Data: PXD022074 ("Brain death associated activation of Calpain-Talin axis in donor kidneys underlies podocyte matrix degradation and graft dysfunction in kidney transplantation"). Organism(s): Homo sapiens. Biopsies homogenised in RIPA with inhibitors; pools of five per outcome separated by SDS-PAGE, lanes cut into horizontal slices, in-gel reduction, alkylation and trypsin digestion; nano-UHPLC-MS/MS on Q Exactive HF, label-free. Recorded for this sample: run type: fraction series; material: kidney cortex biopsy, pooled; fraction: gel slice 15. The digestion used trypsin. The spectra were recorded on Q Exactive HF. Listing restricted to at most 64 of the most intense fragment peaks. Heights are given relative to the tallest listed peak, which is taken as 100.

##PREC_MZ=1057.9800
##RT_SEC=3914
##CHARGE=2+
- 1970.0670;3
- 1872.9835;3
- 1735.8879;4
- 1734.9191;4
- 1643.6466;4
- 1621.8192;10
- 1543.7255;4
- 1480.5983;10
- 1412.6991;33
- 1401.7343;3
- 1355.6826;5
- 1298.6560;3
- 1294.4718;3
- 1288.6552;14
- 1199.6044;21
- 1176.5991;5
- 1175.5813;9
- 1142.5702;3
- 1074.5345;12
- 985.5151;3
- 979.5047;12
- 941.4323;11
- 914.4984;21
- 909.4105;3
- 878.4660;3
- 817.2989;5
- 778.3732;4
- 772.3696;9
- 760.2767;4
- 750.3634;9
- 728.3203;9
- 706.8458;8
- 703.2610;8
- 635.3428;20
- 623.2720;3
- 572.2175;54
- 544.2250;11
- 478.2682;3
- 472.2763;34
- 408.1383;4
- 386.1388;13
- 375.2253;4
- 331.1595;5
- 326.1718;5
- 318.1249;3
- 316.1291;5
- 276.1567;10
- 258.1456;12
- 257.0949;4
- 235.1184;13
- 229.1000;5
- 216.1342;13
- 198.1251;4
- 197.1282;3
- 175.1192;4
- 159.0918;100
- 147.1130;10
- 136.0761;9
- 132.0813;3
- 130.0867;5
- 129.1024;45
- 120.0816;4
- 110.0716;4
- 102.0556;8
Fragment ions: y1 +K at 147.1130; y2 +E at 276.1567; y3 +V at 375.2253; y4 +P at 472.2763; y5 +Y at 635.3428; y6 +D at 750.3634; y7 +K at 878.4660; y8 +T at 979.5047; y9 +Y at 1142.5702; y10 +G at 1199.6044; y11 +V at 1298.6560; y12 +G at 1355.6826; y13 +G at 1412.6991; y13(2+) at 706.8458; y14 +M at 1543.7255; y14(2+) at 772.3696; b2 +C[Pyro-carbamidomethyl]I at 257.0949; b3 +E at 386.1388; b4 +W at 572.2175; b5 +M at 703.2610; b6 +G at 760.2767; b7 +G at 817.2989; b13 at 1480.5983; y1-18 at 129.1024; y1-17 at 130.0867; y2-18 at 258.1456; a2 at 229.1000; a4 at 544.2250; int PV at 197.1282; int EW at 316.1291; int WM at 318.1249; int PVE at 326.1718; imm E at 102.0556; imm Y at 136.0761; imm W at 159.0918
Leading candidate: C[Pyro-carbamidomethyl]IEWMGGVGYTKDYPVEK
Est. probability: 0.75
Observed mass: 2113.945 Da